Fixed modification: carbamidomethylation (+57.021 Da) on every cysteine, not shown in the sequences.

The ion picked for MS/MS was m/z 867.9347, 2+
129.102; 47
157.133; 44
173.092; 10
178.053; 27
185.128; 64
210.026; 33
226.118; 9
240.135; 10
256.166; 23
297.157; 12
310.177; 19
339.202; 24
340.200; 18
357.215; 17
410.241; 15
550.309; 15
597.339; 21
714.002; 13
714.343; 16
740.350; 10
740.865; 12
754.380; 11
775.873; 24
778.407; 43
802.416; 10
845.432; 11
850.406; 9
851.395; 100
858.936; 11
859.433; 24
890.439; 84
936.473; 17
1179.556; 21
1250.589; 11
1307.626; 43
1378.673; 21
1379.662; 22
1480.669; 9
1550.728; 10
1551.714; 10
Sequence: AIATAGANEGTPNKEKY
Confidence in the match: 99%
Mods: none
Calculated mass: 1733.8584 Da
Precursor mass error: -2.1 ppm
Share of listed intensity explained: 48%
Cleavages seen: 9 of 16
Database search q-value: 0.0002
Protein: Ras-specific guanine nucleotide-releasing factor 1 (RASGRF1, Q13972)
Location: 907-923
Taxon: Homo sapiens
Measured neutral mass: 1733.855 Da
Residues the ladder does not order: A1-I2, N8-E9, G10-T11, P12-E15, K16-Y17
Interpreted peaks: 157.133 = a2; 173.092 = internal AT; 185.128 = b2; 256.166 = b3; 310.177 = y2; 339.202 = b4-H2O; 357.215 = b4; 410.241 = b5-H2O; 740.350 = y14 2+; 775.873 = y15 2+; 778.407 = y6; 858.936 = p-H2O 2+; 859.433 = p-NH3 2+; 936.473 = y8; 1179.556 = y10; 1250.589 = y11; 1307.626 = y12; 1378.673 = y13; 1550.728 = y15

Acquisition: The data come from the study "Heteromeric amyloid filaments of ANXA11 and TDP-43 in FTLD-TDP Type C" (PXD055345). Sample: Homo sapiens. Experimental condition: material: prefrontal cortex, sarkosyl-insoluble filament extract; clinical group: FTLD-TDP type C; extract: sarkosyl-insoluble, chymotrypsin digest; fraction: 1. Digestion protease: chymotrypsin. The spectra come from Q Exactive Plus, and fragmentation was by HCD.